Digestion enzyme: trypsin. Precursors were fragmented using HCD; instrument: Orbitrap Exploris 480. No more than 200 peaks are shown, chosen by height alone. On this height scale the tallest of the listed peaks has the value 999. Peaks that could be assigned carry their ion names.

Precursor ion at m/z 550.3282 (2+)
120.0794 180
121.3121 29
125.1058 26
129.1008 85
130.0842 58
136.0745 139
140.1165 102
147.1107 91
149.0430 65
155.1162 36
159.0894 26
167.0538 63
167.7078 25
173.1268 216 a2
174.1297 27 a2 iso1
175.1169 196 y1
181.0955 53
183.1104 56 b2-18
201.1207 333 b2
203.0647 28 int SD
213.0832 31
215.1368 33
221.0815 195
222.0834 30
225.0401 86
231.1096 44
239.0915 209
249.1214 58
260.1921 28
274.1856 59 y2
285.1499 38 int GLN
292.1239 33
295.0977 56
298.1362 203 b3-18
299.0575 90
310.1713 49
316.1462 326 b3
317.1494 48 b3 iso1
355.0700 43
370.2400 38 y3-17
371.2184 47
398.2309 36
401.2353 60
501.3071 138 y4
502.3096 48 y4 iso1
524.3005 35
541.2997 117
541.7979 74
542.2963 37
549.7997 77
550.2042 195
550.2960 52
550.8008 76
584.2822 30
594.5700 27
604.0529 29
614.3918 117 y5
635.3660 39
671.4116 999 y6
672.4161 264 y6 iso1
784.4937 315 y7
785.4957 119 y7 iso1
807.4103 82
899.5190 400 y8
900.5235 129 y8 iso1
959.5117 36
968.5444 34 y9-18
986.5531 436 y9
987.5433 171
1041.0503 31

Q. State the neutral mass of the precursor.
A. Neutral mass: 1098.642 Da; formula: (m/z − 1.00728) × 2.

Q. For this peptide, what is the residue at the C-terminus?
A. Arginine (R)

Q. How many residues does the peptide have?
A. It has 10 residues.

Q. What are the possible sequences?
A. LSDIGLNIVR (high)

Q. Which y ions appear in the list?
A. y1, y2, y4, y5, y6, y7, y8 and y9.

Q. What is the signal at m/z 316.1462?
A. m/z 316.1462 is labelled b3, which refers to the first 3 residues (LSD), charge 1+.

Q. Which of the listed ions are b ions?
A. b2 and b3.